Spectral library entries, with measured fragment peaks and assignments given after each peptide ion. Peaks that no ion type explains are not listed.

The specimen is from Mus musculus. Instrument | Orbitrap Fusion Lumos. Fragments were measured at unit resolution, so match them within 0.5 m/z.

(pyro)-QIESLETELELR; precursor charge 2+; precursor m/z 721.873
175.06  42% y1
197.12  62% a2
225.08  40% b2
288.16  35% y2
326.08  26% a3
354.20  38% b3
417.20  27% y3
423.23  41% b4-H2O
441.22  21% b4
530.21  36% y4
536.28  15% b5-H2O or y9-H2O 2+
659.32  26% y5
760.36  57% y6
761.41  27% y6 isotope
871.43  22% y7-H2O
889.33  100% y7
890.35  32% y7 isotope
1002.40  19% y8
1089.51  27% y9
Reliability: high

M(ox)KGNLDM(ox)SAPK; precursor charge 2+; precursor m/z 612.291
129.11  97% y1-H2O
147.16  32% y1
226.16  31% y2-H2O
244.17  100% y2
258.17  13% b2-H2O
276.14  11% b2
315.24  15% y3
333.36  12% b3
538.75  13% y10 2+
549.42  16% y5
664.28  14% y6
948.43  30% y9
949.33  12% y9 isotope
Reliability: high

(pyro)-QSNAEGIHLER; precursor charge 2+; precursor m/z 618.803
171.12  16% a2
175.13  49% y1
199.15  16% b2
295.13  35% b3-H2O
304.19  30% y2
313.11  88% b3
356.20  13% a4
384.17  53% b4
417.21  52% y3
496.17  15% b5-NH3
513.28  15% b5
554.27  91% y4
555.18  25% y4 isotope
570.26  23% b6
667.40  14% y5
724.37  100% y6
725.35  35% y6 isotope
853.36  48% y7
854.34  15% y7 isotope
924.52  16% y8
Reliability: high

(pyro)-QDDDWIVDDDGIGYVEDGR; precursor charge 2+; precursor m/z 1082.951
136.10  14% imm Y
159.06  100% imm W
175.18  13% y1
199.11  8% a2
232.23  60% y2
342.09  15% b3
347.00  15% y3
457.07  15% b4
476.26  11% y4
575.25  14% y5
598.31  11% y11 2+
615.18  40% a5
625.13  19% b5-H2O
643.12  49% b5
738.14  9% b6-H2O or y6
739.18  11% b6-NH3
795.24  30% y7
965.49  48% y9
1080.39  28% y10
1195.64  12% y11
1310.62  27% y12
1311.74  18% y12 isotope
1409.57  13% y13
1410.69  13% y13 isotope
Reliability: high